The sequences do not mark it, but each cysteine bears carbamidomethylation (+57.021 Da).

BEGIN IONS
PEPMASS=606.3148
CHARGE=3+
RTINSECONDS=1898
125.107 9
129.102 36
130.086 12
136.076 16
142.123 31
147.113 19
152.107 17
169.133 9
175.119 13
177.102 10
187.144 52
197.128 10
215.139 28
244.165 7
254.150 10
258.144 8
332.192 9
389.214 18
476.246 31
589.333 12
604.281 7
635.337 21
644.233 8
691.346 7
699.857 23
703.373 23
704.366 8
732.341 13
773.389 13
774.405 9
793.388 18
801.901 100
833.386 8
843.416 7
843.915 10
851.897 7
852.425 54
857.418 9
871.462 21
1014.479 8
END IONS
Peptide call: LTGFENRQPANLSGGQK (confidence 99%)
Modifications: none
Matched intensity: 76%
Bonds covered: 13 of 16
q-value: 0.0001
Observed mass: 1815.923 Da
Fragment ions: 129.102 -> y1-H2O, 130.086 -> y1-NH3, 147.113 -> y1, 187.144 -> a2, 197.128 -> b2-H2O, 215.139 -> b2, 244.165 -> a3, 254.150 -> b3-H2O, 258.144 -> y2-NH3, 332.192 -> y3, 389.214 -> y4, 476.246 -> y5, 589.333 -> y6, 635.337 -> y12 2+, 691.346 -> y13-NH3 2+, 699.857 -> y13 2+, 703.373 -> y7, 773.389 -> y14 2+, 774.405 -> y8, 793.388 -> y15-NH3 2+, 801.901 -> y15 2+, 843.416 -> y16-H2O 2+, 843.915 -> y16-NH3 2+, 852.425 -> y16 2+, 871.462 -> y9

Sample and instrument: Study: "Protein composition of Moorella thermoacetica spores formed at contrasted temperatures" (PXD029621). The specimen is from Moorella thermoacetica ATCC 39073. Recorded for this sample: strain: ATCC 39073; material: spores; treatment: sporulation at 55 °C; medium: meat liver agar; extract: total spore protein extract. The protein sample was treated with trypsin for digestion. Mass spectrometer: Exactive Plus. Fragmentation method: HCD.